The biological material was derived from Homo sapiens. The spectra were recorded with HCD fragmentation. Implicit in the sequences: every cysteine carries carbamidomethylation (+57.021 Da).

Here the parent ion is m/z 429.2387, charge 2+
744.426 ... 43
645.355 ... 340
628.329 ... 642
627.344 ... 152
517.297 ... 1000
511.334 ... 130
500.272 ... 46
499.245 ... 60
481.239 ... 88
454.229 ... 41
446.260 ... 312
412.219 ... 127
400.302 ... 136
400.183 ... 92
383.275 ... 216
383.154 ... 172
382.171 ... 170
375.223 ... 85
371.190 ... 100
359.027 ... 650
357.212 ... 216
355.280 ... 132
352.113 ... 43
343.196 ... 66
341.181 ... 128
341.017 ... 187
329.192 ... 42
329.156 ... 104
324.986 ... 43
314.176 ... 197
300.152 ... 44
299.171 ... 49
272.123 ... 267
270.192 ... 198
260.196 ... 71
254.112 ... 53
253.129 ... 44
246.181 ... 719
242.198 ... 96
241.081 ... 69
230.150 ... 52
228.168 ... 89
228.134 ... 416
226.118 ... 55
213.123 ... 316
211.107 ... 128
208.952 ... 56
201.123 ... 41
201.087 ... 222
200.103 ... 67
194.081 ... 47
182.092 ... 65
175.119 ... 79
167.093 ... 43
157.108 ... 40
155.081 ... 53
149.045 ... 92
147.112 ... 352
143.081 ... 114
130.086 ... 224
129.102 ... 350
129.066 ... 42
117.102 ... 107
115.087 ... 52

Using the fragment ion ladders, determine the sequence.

Neutral precursor mass: 856.463 Da, from m/z 429.2387 at charge 2+.

y series from the C-terminal end, starting value H2O + H+ (19.018):
y1 147.112: +128.094 = K
y2 246.181: +99.069 = V
y3 375.223: +129.042 = E
y4 446.260: +71.037 = A
y5 517.297: +71.037 = A
y6 645.355: +128.058 = Q
y7 744.426: +99.071 = V
From the final y ion to the whole peptide (MH+): 113.04 = A with the terminal +42.01

Reading from the N-terminal end, the b series starts at a proton (1.007):
b 213.123: +212.116 = a stretch of undetermined residues
b 341.181: +128.058 = Q
b 412.219: +71.038 = A

Peptide match (ac)-AVQAAEVK; calc. mass 856.465 Da.

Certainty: high, 99%
Fragment assignments: {"115.087": "internal AA-CO", "129.102": "y1-H2O", "130.086": "y1-NH3", "143.081": "internal AA", "147.112": "y1", "200.103": "internal QA", "201.087": "internal AE", "213.123": "b2", "228.134": "internal VQ", "228.168": "y2-H2O", "246.181": "y2", "254.112": "internal AAE-H2O", "272.123": "internal AAE", "299.171": "internal VQA", "300.152": "internal AEV", "314.176": "y6-H2O^2", "341.181": "b3", "357.212": "y3-H2O", "371.190": "internal AAEV", "375.223": "y3", "400.183": "internal QAAE", "412.219": "b4", "446.260": "y4", "500.272": "y5-NH3", "517.297": "y5", "627.344": "y6-H2O", "628.329": "y6-NH3", "645.355": "y6", "744.426": "y7"}